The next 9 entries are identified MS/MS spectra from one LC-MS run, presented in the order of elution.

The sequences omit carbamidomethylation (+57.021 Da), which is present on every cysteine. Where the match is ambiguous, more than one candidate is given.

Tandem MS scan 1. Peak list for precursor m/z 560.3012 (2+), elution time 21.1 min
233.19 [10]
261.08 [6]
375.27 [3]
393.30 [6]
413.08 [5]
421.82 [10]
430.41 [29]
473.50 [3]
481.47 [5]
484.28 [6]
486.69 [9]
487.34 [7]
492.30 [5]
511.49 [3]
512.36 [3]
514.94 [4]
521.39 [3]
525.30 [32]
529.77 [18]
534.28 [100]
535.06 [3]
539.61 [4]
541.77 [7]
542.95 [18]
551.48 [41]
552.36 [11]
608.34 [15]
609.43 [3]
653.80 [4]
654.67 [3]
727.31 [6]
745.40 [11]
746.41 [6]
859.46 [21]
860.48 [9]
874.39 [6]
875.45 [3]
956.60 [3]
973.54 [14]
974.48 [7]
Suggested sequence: FLNHSQFVK
Certainty: confident
Calculated mass: 1118.5873 Da
Cleavages seen: 8 of 8
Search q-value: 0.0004
Residues the ladder does not order: none
Annotation: 393.30 y3, 521.39 y4, 608.34 y5, 745.40 y6, 859.46 y7, 430.41 y7++, 486.69 y8++, 512.36 b4, 727.31 b6, 874.39 b7, 973.54 b8, 956.60 b8-NH3, 233.19 a2, 484.28 a4, 551.48 precursor-H2O++, 609.43 y5 13C, 746.41 y6 13C, 860.48 y7 13C, 875.45 b7 13C, 974.48 b8 13C

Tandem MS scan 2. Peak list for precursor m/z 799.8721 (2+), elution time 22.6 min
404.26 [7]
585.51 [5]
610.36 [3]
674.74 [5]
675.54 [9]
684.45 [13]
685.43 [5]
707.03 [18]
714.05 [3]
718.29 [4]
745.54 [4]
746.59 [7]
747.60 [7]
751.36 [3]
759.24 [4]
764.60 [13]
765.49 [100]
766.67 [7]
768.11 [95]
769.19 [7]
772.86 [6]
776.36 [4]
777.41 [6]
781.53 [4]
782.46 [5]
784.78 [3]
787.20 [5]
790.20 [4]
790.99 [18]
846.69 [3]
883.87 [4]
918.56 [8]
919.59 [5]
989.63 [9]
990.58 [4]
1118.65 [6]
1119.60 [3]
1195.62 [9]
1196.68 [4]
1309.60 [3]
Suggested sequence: ADM[+15.9949]FEAGDKVDISGK
Certainty: confident
Calculated mass: 1597.7294 Da
Cleavages seen: 7 of 14
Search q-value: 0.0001
Protein: Large ribosomal subunit protein uL3 (rplC, A0AAC9QT12)
Species: Eubacterium limosum
Residues the ladder does not order: M3-F4, G7-D8, K9-D11, I12-K15
Annotation: 404.26 y4, 746.59 y7, 918.56 y9, 989.63 y10, 1118.65 y11, 707.03 y13++, 764.60 y14++, 610.36 b5, 1195.62 b11, 790.99 precursor-H2O++, 919.59 y9 13C, 990.58 y10 13C, 1119.60 y11 13C, 1196.68 b11 13C

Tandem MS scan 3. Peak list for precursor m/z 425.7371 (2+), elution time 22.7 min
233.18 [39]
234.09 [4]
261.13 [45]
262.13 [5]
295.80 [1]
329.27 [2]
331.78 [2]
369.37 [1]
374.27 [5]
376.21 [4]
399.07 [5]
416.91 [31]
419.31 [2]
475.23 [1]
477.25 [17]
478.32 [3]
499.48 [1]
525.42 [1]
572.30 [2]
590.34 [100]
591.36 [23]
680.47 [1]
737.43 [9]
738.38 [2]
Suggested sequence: IFASIDGK
Certainty: probable
Calculated mass: 849.4596 Da
Cleavages seen: 2 of 7
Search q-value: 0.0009
Residues the ladder does not order: A3-K8
Annotation: 590.34 y6, 737.43 y7, 261.13 b2, 233.18 a2, 416.91 precursor-H2O++, 591.36 y6 13C, 738.38 y7 13C

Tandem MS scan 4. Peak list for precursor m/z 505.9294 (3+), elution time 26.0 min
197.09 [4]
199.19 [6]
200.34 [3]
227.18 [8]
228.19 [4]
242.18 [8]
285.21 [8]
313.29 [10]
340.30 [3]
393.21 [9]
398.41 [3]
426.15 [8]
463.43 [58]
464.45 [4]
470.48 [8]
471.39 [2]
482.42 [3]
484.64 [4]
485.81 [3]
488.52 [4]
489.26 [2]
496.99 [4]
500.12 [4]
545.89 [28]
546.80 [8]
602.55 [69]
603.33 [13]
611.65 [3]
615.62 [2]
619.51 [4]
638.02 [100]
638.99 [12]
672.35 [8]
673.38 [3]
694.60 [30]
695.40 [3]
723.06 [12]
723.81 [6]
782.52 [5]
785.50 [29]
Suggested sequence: AGLALNCHIANFSK
Certainty: confident
Calculated mass: 1514.7664 Da
Cleavages seen: 6 of 13
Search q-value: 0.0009
Residues the ladder does not order: N6-H8, I9-K14
Annotation: 340.30 y6++, 545.89 y9++, 602.55 y10++, 638.02 y11++, 694.60 y12++, 463.43 y12+++, 723.06 y13++, 242.18 b3, 313.29 b4, 426.15 b5, 500.12 precursor-H2O+++

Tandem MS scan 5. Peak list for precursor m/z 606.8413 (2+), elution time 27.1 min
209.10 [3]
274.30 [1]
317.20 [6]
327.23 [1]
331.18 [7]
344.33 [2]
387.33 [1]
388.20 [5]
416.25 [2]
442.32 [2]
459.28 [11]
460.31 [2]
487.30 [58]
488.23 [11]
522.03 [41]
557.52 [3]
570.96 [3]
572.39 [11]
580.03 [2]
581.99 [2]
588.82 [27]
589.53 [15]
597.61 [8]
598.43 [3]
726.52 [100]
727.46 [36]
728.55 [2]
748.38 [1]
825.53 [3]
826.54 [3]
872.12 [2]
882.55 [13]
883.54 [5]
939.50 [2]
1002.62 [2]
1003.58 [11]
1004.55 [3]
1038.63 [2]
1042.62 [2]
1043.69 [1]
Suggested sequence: VACGVPIEIVR
Certainty: confident
Calculated mass: 1211.6696 Da
Cleavages seen: 8 of 10
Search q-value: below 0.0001
Residues the ladder does not order: P6-E8
Annotation: 274.30 y2, 387.33 y3, 726.52 y6, 825.53 y7, 882.55 y8, 1042.62 y9, 522.03 y9++, 557.52 y10++, 331.18 b3, 388.20 b4, 487.30 b5, 939.50 b9, 1038.63 b10, 459.28 a5, 488.23 b5 13C, 727.46 y6 13C, 883.54 y8 13C, 1043.69 y9 13C

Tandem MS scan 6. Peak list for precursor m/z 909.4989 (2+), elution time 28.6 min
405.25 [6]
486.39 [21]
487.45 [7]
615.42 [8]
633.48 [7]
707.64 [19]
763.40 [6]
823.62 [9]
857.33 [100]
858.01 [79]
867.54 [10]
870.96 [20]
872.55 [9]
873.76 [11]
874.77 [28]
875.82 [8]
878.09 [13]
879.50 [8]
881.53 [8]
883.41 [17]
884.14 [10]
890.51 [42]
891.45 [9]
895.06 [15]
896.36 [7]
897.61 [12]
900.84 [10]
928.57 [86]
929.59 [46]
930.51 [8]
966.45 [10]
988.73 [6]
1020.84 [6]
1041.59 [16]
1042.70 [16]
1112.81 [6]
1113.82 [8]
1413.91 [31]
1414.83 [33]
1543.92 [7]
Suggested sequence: FKEPFGALPAGSQVTIR
Certainty: probable
Calculated mass: 1816.9836 Da
Cleavages seen: 4 of 16
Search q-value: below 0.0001
Residues the ladder does not order: F1-E3, P4-G6, P9-R17
Annotation: 928.57 y9, 1041.59 y10, 1112.81 y11, 1413.91 y14, 707.64 y14++, 405.25 b3, 890.51 b8, 872.55 b8-H2O, 900.84 precursor-H2O++, 891.45 b8 13C, 929.59 y9 13C, 1414.83 y14 13C

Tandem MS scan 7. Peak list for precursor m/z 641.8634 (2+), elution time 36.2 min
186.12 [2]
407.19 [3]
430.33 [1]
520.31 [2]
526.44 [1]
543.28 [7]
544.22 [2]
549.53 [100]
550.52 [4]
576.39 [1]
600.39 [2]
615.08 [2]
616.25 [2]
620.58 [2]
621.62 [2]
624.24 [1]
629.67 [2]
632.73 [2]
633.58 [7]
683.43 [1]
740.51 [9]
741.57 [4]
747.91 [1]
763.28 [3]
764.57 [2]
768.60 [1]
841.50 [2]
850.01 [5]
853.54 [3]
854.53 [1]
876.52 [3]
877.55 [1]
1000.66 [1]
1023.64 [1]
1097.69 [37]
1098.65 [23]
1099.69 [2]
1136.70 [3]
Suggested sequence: GQPFLGYLFIK
Certainty: confident
Calculated mass: 1281.7121 Da
Cleavages seen: 7 of 10
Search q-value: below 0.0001
Residues the ladder does not order: G1-Q2, P3-F4, F9-I10
Annotation: 407.19 y3, 740.51 y6, 853.54 y7, 1097.69 y9, 549.53 y9++, 186.12 b2, 543.28 b5, 600.39 b6, 763.28 b7, 876.52 b8, 1136.70 b10, 544.22 b5 13C, 741.57 y6 13C, 854.53 y7 13C, 877.55 b8 13C, 1098.65 y9 13C

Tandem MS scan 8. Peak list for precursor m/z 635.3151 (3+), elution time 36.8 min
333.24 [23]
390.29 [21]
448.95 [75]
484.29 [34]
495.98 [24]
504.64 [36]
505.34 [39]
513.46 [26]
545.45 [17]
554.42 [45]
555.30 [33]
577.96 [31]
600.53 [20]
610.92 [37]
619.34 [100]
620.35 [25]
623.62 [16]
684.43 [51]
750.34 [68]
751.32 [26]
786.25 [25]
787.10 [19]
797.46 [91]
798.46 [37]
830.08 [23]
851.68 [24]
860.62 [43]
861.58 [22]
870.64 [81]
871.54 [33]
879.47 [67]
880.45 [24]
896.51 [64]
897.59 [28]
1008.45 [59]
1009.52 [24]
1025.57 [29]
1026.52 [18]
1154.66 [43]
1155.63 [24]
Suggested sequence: LAEGLAEIVEEMNDGSVK
Certainty: confident
Calculated mass: 1902.9245 Da
Cleavages seen: 12 of 17
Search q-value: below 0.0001
Protein: phosphoenolpyruvate--glycerone phosphotransferase (dhaM, A0AAC9QRG1)
Species: Eubacterium limosum
Residues the ladder does not order: L1-A2, E3-L5, A6-E7, V17-K18
Annotation: 333.24 y3, 390.29 y4, 505.34 y5, 619.34 y6, 750.34 y7, 1008.45 y9, 504.64 y9++, 554.42 y10++, 610.92 y11++, 860.62 y16++, 484.29 b5, 684.43 b7, 797.46 b8, 896.51 b9, 448.95 b9++, 1025.57 b10, 513.46 b10++, 1154.66 b11, 577.96 b11++, 786.25 b15++, 830.08 b16++, 495.98 y9-H2O++, 545.45 y10-H2O++, 870.64 b17-H2O++, 879.47 y8 or b17++, 620.35 y6 13C, 751.32 y7 13C, 798.46 b8 13C, 897.59 b9 13C, 1009.52 y9 13C, 1026.52 b10 13C, 1155.63 b11 13C

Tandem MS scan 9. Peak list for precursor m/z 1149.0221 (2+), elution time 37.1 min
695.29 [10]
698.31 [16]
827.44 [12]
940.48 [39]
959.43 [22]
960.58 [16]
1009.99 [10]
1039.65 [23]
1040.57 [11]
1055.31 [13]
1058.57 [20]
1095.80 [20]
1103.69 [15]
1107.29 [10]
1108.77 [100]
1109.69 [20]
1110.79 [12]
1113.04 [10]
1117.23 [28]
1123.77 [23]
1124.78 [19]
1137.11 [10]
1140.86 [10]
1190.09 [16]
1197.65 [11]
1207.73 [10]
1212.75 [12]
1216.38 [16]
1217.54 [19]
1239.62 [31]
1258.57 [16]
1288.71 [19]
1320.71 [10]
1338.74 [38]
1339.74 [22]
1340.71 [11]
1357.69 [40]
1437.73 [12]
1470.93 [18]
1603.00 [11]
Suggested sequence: DAVADCDLVVEAVLEQM[+15.9949]EM[+15.9949]K
Certainty: probable
Calculated mass: 2296.0273 Da
Cleavages seen: 7 of 19
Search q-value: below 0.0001
Protein: 3-hydroxybutyryl-CoA dehydrogenase (B2M23_01185, A0AAC9QR95)
Species: Eubacterium limosum
Residues the ladder does not order: D1-L8, E11-A12, Q16-K20
Annotation: 698.31 y5, 827.44 y6, 940.48 y7, 1039.65 y8, 1239.62 y10, 1338.74 y11, 1437.73 y12, 959.43 b9, 1058.57 b10, 1258.57 b12, 1357.69 b13, 1320.71 y11-H2O, 960.58 b9 13C, 1339.74 y11 13C

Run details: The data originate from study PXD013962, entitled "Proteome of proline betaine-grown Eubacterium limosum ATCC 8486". The sample under study is from Eubacterium limosum. Anaerobic cultures harvested at OD600 0.45; cryogrinding, RIPA and urea/thiourea lysis, TCA precipitation, trypsin digestion; 2D LC (high-pH C18, 8 fractions, then low-pH C18) on Orbitrap Fusion with CID/ETD ion-trap MS2. Sample conditions: strain: ATCC 8486; material: cells; medium: defined medium with 50 mM proline betaine; treatment: growth substrate proline betaine. Cleaved with trypsin. MS used: Orbitrap Fusion. MS2 resolution: low (0.5 m/z tolerance).